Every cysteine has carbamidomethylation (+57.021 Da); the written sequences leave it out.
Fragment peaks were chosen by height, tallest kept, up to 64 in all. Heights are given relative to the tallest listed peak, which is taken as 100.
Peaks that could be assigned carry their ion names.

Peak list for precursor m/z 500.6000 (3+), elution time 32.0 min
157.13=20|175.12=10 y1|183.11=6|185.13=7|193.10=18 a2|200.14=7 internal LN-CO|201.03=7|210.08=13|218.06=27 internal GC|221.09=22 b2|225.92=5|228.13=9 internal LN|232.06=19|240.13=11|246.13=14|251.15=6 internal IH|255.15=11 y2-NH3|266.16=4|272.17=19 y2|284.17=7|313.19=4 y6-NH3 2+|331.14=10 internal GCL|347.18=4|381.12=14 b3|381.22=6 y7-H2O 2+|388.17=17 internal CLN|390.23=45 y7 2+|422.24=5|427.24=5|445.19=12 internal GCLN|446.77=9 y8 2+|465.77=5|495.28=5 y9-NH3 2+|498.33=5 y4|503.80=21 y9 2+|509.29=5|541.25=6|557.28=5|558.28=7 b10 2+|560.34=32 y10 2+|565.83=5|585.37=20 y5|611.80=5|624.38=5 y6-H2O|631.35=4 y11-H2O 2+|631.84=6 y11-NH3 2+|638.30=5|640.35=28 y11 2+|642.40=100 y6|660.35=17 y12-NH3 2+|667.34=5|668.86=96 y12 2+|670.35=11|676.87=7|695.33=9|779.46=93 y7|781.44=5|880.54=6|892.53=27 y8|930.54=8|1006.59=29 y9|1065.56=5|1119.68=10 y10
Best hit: YGCLNIHGSLLPR
Match probability: 0.99
Could also be: nothing close
PTMs: only the fixed ones; Elemental formula: C66H106N20O18S; Calculated monoisotopic mass: 1498.7715 Da; Precursor error: +4.5 ppm; Residues the ladder does not order: none

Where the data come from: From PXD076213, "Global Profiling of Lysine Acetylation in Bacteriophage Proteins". SDS lysis with sonication, acetone precipitation, solubilisation in urea, RapiGest or deoxycholate, reduction and alkylation, trypsin digestion, C18 desalting, PTMScan acetyl-lysine immunoaffinity enrichment, LC-MS/MS on a Q Exactive HF. Digestion protease: trypsin. The peptide ions were fragmented by HCD; the mass spectrometer was Q Exactive HF.